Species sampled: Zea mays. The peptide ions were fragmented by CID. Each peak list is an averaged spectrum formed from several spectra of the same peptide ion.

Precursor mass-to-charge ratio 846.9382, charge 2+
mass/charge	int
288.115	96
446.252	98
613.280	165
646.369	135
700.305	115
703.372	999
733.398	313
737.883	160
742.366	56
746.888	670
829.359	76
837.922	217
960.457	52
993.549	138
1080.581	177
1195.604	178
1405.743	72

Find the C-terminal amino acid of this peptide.
Lysine (K)

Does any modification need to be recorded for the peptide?
None.

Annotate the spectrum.
y4: 446.252
y6 +SL: 646.369
y7 +S: 733.398
y9 +FL: 993.549
y10 +S: 1080.581
y11 +D: 1195.604
y13 +PL: 1405.743
y13++: 703.372
y14++ +S: 746.888
b3 +AES: 288.115
b6 +PLD: 613.280
b7 +S: 700.305
b9 +FL: 960.457
y14-H2O++: 737.883
b8-H2O: 829.359
precursor-H2O++: 837.922

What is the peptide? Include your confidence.
AESPLDSFLSSLGLEK
How sure: very strong

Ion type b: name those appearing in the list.
b3, b6, b7 and b9.